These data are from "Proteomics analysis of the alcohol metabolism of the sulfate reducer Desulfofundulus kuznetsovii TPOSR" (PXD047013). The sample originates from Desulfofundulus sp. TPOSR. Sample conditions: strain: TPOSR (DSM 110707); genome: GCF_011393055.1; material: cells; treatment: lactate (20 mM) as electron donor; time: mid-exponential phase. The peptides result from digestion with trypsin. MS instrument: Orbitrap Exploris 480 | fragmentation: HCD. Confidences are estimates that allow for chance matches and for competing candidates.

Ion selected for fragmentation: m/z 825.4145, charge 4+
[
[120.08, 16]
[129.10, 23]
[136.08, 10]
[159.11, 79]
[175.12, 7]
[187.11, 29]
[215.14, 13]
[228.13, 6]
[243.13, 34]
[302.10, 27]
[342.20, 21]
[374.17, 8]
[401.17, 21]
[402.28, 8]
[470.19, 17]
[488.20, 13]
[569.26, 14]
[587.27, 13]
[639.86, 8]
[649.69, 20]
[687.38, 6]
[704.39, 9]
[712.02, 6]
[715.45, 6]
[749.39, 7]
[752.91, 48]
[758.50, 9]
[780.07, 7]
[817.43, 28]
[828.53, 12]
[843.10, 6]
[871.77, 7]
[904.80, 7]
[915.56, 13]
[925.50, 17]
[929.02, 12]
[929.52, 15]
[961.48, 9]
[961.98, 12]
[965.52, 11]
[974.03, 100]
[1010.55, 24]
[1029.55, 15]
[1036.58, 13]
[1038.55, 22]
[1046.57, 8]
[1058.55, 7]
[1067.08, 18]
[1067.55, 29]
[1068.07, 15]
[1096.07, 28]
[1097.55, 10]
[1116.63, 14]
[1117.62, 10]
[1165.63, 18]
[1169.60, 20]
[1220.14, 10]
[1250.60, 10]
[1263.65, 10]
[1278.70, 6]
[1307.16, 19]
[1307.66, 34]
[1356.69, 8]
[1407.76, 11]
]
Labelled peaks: 715.45 y(6), 1046.57 y(9) +AEM, 925.50 y(16)++, 974.03 y(17)++ +P, 649.69 y(17)+++, 1038.55 y(18)++ +E, 1096.07 y(19)++ +D, 1169.60 y(20)++ +F, 780.07 y(20)+++, 1220.14 y(21)++ +T, 1263.65 y(22)++ +S, 1307.16 y(23)++ +S, 871.77 y(23)+++, 1356.69 y(24)++ +V, 904.80 y(24)+++, 187.11 b(2) +SV, 488.20 b(5) +DGE, 587.27 b(6) +V, 129.10 y(1)-H2O, 1029.55 y(9)-NH3, 965.52 y(17)-NH3++, 470.19 b(5)-H2O, 569.26 b(6)-H2O, 159.11 a(2), 215.14 internal-LE-CO, 243.13 internal-LE, 302.10 internal-DGE, 342.20 internal-VLE, 401.17 internal-VDGE, 120.08 immonium F, 1307.66 y(23)++ 13C
ID: SVDGEVVSSTFDEPPENHVKVAEMVLERAK
Confidence: good
Precursor mass error: +3.1 ppm; Explained intensity: 61%; Measured neutral mass: 3297.629 Da; Residues the ladder does not order: S1-V2, D3-E5, P15-V21, A22-M24, V25-K30